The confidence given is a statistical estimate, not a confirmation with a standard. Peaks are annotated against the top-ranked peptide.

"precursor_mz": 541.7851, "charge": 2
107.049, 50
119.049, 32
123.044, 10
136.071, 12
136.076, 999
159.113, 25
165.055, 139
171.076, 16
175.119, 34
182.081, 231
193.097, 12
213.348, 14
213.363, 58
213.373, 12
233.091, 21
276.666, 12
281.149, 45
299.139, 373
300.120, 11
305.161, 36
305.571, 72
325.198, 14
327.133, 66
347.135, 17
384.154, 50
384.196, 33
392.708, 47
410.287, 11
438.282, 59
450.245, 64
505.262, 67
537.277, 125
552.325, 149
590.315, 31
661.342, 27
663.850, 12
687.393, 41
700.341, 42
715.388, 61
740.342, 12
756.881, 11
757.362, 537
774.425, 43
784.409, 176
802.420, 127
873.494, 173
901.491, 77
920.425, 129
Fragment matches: 182.081 y1 +Y, 281.149 y2 +V, 325.198 b3 +RPA, 438.282 b4 +I, 552.325 b5 +N, 276.666 b5 2+, 715.388 b6 +Y, 802.420 b7 +S, 901.491 b8 +V, 784.409 b7-H2O, 392.708 b7-H2O 2+, 410.287 a4, 687.393 a6, 774.425 a7, 873.494 a8, 136.076 Y immonium
Suggested sequence: RPAINYSVY
Probability: 99%
Modifications: none
Chemical formula: C50H75N13O14
Calculated mass: 1081.5556 Da
Precursor mass error: +0.0 ppm
Intensity explained: 51%
From protein: Proteoglycan 4 (Prg4, Q9JM99)
Residues: 934-942

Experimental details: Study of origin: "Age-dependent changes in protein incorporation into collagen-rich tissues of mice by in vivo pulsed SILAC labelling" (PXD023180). The sample analysed here came from Mus musculus. Sample details: treatment: pulsed SILAC heavy lysine diet. Protease used: trypsin. Fragmented using HCD.